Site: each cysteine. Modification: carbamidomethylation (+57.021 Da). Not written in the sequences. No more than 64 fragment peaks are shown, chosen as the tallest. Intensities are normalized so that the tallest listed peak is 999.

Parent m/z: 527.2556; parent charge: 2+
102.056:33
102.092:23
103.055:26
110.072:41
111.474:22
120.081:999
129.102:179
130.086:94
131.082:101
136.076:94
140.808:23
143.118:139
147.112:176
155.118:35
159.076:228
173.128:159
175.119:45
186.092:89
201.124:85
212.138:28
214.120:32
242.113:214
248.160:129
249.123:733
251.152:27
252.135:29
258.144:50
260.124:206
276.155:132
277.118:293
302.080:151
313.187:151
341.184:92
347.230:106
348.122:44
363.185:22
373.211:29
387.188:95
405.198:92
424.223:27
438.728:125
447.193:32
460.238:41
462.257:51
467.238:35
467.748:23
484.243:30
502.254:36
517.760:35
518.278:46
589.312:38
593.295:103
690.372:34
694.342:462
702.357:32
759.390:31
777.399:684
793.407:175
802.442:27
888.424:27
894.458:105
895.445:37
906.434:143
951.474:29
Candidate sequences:
#1 FESTALEEK - high
Mods: none; Elemental formula: C46H72N10O18; Intensity explained: 51%; Backbone bonds with an ion: 8 of 8; Source protein: Single-stranded-DNA-specific exonuclease RecJ (BSQ49_07760, A0A3Q8CYV0); Species: Liquorilactobacillus hordei; Observed mass: 1052.497 Da
Marked peaks:
y_1: 147.112
y_2: 276.155
y_3: 405.198
y_4: 518.278
y_5: 589.312
y_6: 690.372
y_7: 777.399
y_8: 906.434
b_2: 277.118
y_1-H2O: 129.102
y_1-NH3: 130.086
y_2-H2O: 258.144
y_3-H2O: 387.188
y_7-H2O: 759.390
y_8-H2O: 888.424
b_4-H2O: 447.193
a_2: 249.123
imm(E): 102.056
imm(F): 120.081
Apparently also in the isolation window: TGTVTMDVTK/2 at m/z 526.77, with b_2 159.076, y_2 248.160, b_3 260.124, y_3 347.230, b_5 460.238, y_4 462.257, y_5 593.295, y_6 694.342, y_7 793.407, y_8 894.458

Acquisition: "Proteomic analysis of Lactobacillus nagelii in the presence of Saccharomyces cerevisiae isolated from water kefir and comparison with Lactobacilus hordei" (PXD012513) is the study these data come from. The sample: organism: Liquorilactobacillus hordei; strain: TMW 1.1822; material: whole culture cells; treatment: none (single culture); time: 10 hour; medium: water kefir medium. Proteolysis: trypsin. Data were collected with HCD fragmentation on Q Exactive HF.